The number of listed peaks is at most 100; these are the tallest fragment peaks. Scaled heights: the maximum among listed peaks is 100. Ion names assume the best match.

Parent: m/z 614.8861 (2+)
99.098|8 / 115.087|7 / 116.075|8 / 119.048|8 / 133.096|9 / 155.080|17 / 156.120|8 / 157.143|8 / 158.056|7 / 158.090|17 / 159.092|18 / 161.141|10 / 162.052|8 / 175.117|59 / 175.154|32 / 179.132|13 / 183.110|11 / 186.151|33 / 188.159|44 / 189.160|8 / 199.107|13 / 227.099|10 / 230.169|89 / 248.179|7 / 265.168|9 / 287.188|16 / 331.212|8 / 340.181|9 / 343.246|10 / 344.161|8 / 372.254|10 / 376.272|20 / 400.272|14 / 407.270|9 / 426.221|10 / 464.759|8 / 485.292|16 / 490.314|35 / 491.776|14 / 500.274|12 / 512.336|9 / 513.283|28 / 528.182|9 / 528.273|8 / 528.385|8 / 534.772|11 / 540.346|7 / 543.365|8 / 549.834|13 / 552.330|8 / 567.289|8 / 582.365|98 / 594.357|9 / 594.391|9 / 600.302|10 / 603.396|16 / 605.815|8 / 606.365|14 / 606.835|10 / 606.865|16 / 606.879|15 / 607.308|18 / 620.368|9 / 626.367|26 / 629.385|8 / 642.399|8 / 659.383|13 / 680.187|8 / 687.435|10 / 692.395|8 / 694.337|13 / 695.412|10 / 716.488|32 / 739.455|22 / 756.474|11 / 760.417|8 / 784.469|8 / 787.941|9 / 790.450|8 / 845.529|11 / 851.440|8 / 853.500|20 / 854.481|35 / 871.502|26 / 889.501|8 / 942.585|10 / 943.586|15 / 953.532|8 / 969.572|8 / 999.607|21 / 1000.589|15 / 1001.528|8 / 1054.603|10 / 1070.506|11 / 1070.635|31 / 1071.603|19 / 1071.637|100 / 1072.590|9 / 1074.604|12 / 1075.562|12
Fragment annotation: y(1) = 376.272; y(2) = 490.314; y(3) = 603.396; y(4) = 716.488; y(5) = 845.529; y(6) = 942.585; b(1) = 287.188; b(3) = 513.283; b(4) = 626.367; b(5) = 739.455; b(6) = 853.500; a(3) = 485.292; prec-NH3(2+) = 606.365; whole tag = 230.169; prec-NH3(2+) iso1 = 606.865
Interpretation: [TMT6plex]-GPELLNK[TMT6plex]
Assignment confidence: 95%
Mass error: -1.3 ppm
Backbone bonds with an ion: 6 of 6
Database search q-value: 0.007
Observed mass: 1227.758 Da

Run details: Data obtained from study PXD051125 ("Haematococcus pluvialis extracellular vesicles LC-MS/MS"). Conditions of this sample: organism: Haematococcus pluvialis; material: extracellular vesicles from culture medium; treatment: high light (350 µmol/m2/s) and sodium acetate (45 mM) stress; extract: exosome protein extraction kit, tryptic peptides; method: TMT labelling, HPLC fractionation, LC-MS/MS. Digest: trypsin.